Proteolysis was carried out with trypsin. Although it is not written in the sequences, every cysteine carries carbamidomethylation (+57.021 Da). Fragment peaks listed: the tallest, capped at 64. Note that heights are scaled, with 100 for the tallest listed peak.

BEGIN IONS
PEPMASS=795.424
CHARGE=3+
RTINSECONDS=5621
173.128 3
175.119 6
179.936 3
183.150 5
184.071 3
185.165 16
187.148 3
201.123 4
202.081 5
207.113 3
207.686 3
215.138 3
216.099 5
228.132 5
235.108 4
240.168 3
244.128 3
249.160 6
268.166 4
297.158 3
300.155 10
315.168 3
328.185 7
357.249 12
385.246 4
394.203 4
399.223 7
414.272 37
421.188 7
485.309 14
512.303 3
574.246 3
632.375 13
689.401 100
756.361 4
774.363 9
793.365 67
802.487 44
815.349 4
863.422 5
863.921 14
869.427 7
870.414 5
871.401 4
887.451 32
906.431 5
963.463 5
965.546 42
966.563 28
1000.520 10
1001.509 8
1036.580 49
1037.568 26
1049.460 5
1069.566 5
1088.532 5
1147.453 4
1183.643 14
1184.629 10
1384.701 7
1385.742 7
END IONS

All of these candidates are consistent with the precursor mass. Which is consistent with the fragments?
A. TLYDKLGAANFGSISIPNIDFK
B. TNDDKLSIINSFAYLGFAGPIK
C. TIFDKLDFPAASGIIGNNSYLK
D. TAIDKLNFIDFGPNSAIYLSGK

The peptide is TNDDKLSIINSFAYLGFAGPIK (B). The b and y ions that match come to 1 for A, 15 for B, 1 for C and 0 for D.

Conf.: 0.99
Ion assignments: y(7) at 689.401, y(10) at 1036.580, y(8) at 802.487, y(9) at 965.546, y(4) at 414.272, b(8) at 887.451, y(5) at 485.309, y(11) at 1183.643, y(6) at 632.375, y(3) at 357.249, b(9) at 1000.520, b(7) at 774.363, b(8)-H2O at 869.427, y(13) at 1384.701, int. IN at 228.132, b(8)-NH3 at 870.414, b(2) at 216.099, int. NS at 202.081, int. LS at 201.123, int. SF at 235.108, int. GPI at 268.166, b(7)-H2O at 756.361, int. NS-H2O at 184.071, b(5) at 574.246, int. LS-CO at 173.128, int. DK at 244.128, int. SF-CO at 207.113, int. INS-H2O at 297.158, int. INS at 315.168